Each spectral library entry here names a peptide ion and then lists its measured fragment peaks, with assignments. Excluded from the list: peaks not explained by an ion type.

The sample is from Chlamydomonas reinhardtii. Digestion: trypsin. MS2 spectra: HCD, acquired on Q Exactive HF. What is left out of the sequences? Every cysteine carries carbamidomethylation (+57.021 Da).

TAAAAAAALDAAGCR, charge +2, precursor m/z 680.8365
143.08	29	int(AA)
145.10	35	a2
173.09	93	b2
175.12	41	y1
214.12	38	int(AAA)
226.12	25	b3-18
244.13	100	b3
285.16	34	int(AAAA)
297.16	52	b4-18
315.17	49	b4
368.19	57	b5-18
386.20	25	b5
439.23	40	b6-18
457.24	36	b6
534.24	81	y5
649.26	45	y6
762.35	52	y7
833.39	78	y8
904.43	85	y9
975.47	77	y10
1046.50	60	y11
1117.53	27	y12
Posterior probability: 0.99

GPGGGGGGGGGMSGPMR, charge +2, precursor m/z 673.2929
127.09	100	a2
155.08	67	b2
175.12	55	y1
212.10	43	b3
269.12	41	b4
326.14	36	b5
383.17	17	b6
422.18	19	b7-18
460.24	22	y4
547.26	19	y5
644.78	38	y16^2
849.37	23	y9
906.40	29	y10
963.41	38	y11
1020.43	45	y12
1077.46	48	y13
1134.47	30	y14
1191.50	85	y15
Posterior probability: 0.99

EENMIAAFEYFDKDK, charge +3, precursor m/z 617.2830
102.06	23	a1
104.05	12	M immonium
120.08	100	F immonium
129.10	23	y1-18
136.08	21	Y immonium
147.11	12	y1
157.13	12	int(IA-28)
185.13	24	int(IA)
217.14	19	int(MI-28)
218.10	17	int(NM-28)
231.10	28	a2
241.08	29	b2-18
245.13	12	int(MI)
246.09	21	int(NM)
249.12	13	int(FE-28)
262.14	14	y2
277.12	20	int(FE)
355.12	96	b3-18
390.23	21	y3
505.26	16	y4
546.26	15	y8^2
581.77	13	y9^2
652.33	24	y5
815.39	39	y6
944.44	26	y7
1091.51	23	y8
1162.54	14	y9
1233.58	17	y10
Posterior probability: 0.99